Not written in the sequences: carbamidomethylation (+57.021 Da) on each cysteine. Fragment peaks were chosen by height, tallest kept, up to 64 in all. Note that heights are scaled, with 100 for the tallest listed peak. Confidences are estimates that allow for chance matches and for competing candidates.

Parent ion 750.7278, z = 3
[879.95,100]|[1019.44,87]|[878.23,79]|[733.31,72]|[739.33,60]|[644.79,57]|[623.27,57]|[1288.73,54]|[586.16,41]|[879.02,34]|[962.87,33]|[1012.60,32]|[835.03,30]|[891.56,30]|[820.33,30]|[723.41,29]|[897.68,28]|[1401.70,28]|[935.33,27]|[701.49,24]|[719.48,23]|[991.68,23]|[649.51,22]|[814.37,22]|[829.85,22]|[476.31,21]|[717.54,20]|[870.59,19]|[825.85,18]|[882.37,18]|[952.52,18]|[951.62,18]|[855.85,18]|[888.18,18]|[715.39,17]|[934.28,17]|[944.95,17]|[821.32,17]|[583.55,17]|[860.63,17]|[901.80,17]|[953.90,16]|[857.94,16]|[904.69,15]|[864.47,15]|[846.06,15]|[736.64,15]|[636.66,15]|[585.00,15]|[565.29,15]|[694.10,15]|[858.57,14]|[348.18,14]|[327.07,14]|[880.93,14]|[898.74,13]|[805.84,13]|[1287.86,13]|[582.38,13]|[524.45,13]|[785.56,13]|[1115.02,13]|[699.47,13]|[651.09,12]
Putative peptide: NVIAALSDSESVLSQLFQYR(+10.01) 99%
Mods: a heavy SILAC label on R20
Molecular formula: C93[13C]6H158N22[15N]4O33
Mass error: +2.1 ppm
Matched intensity: 26%
Protein match: Gluconeogenesis factor (NWMN_0734, A0A0H3KBJ9)
Taxon: Staphylococcus aureus
Precursor neutral mass: 2249.162 Da
Stretches of unproven order: N1-V2, S7-L13, Y19-R20
Peak labels:
327.07	b3
348.18	y2
476.31	y3
565.29	b6-NH3
582.38	b6
585.00	b12-H2O^2+
623.27	y4
694.10	b14^2+
736.64	y5
814.37	b16^2+
835.03	y14^2+
864.47	y6
888.18	b17^2+
891.56	y15^2+
951.62	y7
962.87	y17^2+
1019.44	y18^2+

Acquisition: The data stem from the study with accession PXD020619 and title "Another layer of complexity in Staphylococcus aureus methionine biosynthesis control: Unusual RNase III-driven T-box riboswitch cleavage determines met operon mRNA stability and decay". Species of origin: Staphylococcus aureus subsp. aureus str. Newman. Protease for the digest: trypsin. The spectra were recorded with CID fragmentation. Expect fragment mass errors of up to 0.5 m/z.